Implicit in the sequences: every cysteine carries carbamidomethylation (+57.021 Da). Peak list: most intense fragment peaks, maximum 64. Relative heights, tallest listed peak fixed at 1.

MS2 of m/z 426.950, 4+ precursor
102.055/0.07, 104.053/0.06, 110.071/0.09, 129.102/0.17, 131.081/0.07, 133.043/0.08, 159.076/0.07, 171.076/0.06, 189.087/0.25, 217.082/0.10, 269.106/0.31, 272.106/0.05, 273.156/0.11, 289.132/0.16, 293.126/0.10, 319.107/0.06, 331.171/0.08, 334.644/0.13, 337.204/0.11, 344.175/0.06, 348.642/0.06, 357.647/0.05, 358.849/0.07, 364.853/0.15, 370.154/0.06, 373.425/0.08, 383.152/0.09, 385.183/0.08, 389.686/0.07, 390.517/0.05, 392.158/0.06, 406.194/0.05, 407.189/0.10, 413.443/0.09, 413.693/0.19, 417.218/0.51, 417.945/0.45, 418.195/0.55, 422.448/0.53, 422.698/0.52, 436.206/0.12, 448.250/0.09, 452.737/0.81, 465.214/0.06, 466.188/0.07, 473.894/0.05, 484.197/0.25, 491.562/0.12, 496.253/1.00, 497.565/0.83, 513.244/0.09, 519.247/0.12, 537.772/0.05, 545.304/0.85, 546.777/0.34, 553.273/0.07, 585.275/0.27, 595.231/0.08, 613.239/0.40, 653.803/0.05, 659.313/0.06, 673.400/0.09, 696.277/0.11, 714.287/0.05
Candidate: MHTGGETSACKPSSVR
Assignment confidence: secure
Competing matches: n/a
Modified residues: only the fixed ones; Formula: C67H113N23O25S2; Calculated monoisotopic mass: 1703.7719 Da; Order taken from the database: M1-H2, S13-R16
Assignments: 102.055 is imm E, 104.053 is imm M, 110.071 is imm H, 131.081 is int. TG-CO, 133.043 is imm C(cam), 159.076 is int. TG, 171.076 is int. TS-H2O, 189.087 is int. TS, 269.106 is b2+, 273.156 is y5++, 289.132 is int. CK, 319.107 is int. SAC, 331.171 is y9+++, 337.204 is y6++, 348.642 is b7-H2O++, 357.647 is b7++, 364.853 is y10+++, 370.154 is b3+, 392.158 is b8-H2O++, 417.218 is y7++, 422.448 is prec-H2O++++, 422.698 is prec-NH3++++, 448.250 is y4+, 452.737 is y8++, 466.188 is b5-H2O+, 484.197 is b5+, 496.253 is y9++, 537.772 is y10-H2O++, 545.304 is y5+, 546.777 is y10++, 595.231 is b6-H2O+, 613.239 is b6+, 659.313 is y13-H2O++, 673.400 is y6+, 696.277 is b7-H2O+, 714.287 is b7+

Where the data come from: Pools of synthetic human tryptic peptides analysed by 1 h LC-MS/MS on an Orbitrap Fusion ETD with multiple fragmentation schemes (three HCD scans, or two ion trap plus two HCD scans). Conditions of this sample: run type: standard. Ion dissociation was performed by HCD. Source: synthetic peptides.